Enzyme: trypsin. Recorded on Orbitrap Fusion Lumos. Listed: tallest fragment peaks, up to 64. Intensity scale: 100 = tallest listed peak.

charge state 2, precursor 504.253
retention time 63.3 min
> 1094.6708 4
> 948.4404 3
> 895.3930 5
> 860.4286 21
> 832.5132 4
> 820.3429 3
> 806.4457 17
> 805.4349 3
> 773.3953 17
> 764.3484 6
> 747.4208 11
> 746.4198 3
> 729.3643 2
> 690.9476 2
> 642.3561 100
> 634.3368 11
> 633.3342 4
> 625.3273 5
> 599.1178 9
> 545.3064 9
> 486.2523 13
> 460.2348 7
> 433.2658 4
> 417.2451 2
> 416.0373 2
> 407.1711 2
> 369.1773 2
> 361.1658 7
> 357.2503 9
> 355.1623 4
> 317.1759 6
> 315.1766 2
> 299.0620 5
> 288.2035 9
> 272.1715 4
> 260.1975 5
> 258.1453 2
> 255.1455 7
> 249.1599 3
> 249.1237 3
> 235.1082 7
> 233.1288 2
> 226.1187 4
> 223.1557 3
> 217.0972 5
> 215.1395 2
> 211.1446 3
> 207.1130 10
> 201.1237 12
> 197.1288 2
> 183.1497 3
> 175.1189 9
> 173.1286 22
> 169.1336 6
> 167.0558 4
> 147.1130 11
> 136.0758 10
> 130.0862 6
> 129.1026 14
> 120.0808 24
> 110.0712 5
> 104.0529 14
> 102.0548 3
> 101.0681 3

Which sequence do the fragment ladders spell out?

The precursor at m/z 504.253, charge 2+, has a neutral mass of 1006.491 Da.

y ions in order from the C-terminus, measured from water plus a proton (19.018):
y1 175.1189: +156.1011 = R
y2 288.2035: +113.0846 = L/I
y3 417.2451: +129.0416 = E
y4 545.3064: +128.0613 = Q
y5 642.3561: +97.0497 = P
y6 773.3953: +131.0392 = M
y7 860.4286: +87.0333 = S
Whole peptide (MH+) minus the last y ion: 147.07 = F

The peptide in the match is FSMPQELR, at 1006.491 Da by calculation. Telling L from I takes more than these masses.

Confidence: 99%
Explained peaks: 102.0548 -> immonium E, 104.0529 -> immonium M, 120.0808 -> immonium F, 175.1189 -> y1, 207.1130 -> a2, 217.0972 -> b2-H2O, 226.1187 -> internal PQ, 235.1082 -> b2, 288.2035 -> y2, 355.1623 -> internal PQE, 417.2451 -> y3, 545.3064 -> y4, 625.3273 -> y5-NH3, 642.3561 -> y5, 773.3953 -> y6, 860.4286 -> y7